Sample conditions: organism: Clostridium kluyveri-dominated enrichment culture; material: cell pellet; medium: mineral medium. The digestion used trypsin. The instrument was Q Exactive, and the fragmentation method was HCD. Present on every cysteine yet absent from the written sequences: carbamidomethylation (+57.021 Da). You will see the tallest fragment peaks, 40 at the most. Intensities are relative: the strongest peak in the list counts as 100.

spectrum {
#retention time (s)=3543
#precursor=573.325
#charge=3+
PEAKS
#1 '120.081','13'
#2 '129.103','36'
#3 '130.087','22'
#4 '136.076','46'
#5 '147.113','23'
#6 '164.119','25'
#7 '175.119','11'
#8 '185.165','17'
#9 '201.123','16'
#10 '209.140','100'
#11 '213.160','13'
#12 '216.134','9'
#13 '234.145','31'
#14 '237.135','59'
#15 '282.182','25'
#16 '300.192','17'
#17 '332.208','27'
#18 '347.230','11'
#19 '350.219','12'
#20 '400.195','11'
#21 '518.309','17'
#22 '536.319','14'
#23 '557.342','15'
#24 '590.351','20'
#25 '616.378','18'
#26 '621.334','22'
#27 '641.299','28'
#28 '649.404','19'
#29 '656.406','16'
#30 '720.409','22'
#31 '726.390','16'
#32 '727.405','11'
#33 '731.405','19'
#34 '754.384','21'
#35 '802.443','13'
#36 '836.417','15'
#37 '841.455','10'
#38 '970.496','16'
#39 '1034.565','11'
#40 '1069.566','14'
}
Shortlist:
* HVLSVLVENHSGVLSK [0.99]
Elemental formula: C76H128N22O23
Calculated mass: 1716.9523 Da
Explained intensity: 63%
Bonds covered: 11 of 15
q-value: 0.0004
Stretches of unproven order: H1-V2, S4-V5, S11-V13
Ions assigned:
- y1, 147.113
- y2, 234.145
- y3, 347.230
- y6, 590.351
- y7, 727.405
- y8, 841.455
- y9, 970.496
- y10, 1069.566
- b2, 237.135
- b3, 350.219
- b5, 536.319
- b6, 649.404
- y1-H2O, 129.103
- y1-NH3, 130.087
- y2-H2O, 216.134
- b3-H2O, 332.208
- b5-H2O, 518.309
- a2, 209.140
- VL-CO internal, 185.165
- LS internal, 201.123
- VL internal, 213.160
- VLS-H2O internal, 282.182
- VLS internal, 300.192